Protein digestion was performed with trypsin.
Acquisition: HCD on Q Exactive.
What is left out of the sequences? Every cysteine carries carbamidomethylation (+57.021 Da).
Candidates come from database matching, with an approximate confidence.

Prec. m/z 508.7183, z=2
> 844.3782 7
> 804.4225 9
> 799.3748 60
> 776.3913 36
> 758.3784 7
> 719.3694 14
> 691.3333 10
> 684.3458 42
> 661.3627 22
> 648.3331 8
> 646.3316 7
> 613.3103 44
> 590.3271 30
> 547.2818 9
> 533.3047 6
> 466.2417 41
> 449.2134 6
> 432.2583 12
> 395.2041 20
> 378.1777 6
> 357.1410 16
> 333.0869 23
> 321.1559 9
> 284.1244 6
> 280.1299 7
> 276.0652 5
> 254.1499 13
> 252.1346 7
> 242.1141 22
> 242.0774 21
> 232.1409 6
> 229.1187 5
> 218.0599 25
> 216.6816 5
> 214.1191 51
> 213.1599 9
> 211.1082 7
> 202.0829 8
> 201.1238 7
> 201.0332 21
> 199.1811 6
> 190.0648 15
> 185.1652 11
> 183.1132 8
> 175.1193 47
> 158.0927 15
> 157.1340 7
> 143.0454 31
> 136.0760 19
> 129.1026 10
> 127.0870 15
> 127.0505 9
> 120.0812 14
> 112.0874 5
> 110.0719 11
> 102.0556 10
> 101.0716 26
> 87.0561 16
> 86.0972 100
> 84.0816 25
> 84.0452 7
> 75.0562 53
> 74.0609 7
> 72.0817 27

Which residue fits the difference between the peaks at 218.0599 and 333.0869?
The distance between the peaks is 115.0270, which fits the residue mass of aspartate (D), 115.0269.

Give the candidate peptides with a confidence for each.
GCDAFAGYR (confident, 99%)

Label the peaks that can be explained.
175.1193 y1, 395.2041 y3, 466.2417 y4, 613.3103 y5, 684.3458 y6, 799.3748 y7, 218.0599 b2, 333.0869 b3, 158.0927 y1-NH3, 321.1559 y2-NH3, 378.1777 y3-NH3, 449.2134 y4-NH3, 190.0648 a2, 112.0874 immonium R-NH3, 120.0812 immonium F, 136.0760 immonium Y

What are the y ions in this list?
y1, y3, y4, y5, y6 and y7.

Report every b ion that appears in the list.
b2 and b3.

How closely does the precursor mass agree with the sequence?
Since the calculated m/z is 508.7164, the error works out to +3.8 ppm.

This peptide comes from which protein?
Large ribosomal subunit protein uL4 (rpl4, P60846), residues 47 to 55.